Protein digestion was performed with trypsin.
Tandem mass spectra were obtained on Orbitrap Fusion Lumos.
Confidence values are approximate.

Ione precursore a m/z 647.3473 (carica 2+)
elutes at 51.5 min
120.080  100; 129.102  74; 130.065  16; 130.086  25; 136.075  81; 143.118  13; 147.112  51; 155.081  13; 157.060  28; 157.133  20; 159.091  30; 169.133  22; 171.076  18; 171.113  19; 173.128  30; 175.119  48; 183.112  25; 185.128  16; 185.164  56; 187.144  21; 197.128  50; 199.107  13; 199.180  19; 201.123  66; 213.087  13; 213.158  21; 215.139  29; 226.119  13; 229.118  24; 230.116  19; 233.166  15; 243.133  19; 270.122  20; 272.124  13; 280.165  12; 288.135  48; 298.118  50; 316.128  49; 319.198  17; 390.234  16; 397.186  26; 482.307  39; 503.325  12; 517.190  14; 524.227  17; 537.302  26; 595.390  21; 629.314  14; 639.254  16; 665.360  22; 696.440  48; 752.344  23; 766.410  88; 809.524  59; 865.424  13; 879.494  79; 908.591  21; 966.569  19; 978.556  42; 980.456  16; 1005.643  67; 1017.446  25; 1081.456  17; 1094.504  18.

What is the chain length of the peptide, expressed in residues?
It contains 11 residues.

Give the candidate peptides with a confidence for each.
EWVITQFATAK - confident

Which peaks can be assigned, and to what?
147.112 [y(1)], 319.198 [y(3)], 390.234 [y(4)], 537.302 [y(5)], 665.360 [y(6)], 766.410 [y(7)], 879.494 [y(8)], 978.556 [y(9)], 316.128 [b(2)], 129.102 [y(1)-H2O], 130.086 [y(1)-NH3], 201.123 [y(2)-NH3], 298.118 [b(2)-H2O], 397.186 [b(3)-H2O], 288.135 [a(2)], 120.080 [F immonium], 159.091 [W immonium]

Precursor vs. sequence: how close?
Taking 647.3455 as the calculated m/z, the error equals +2.7 ppm.

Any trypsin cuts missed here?
No missed sites.

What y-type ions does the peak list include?
y1, y3, y4, y5, y6, y7, y8 and y9.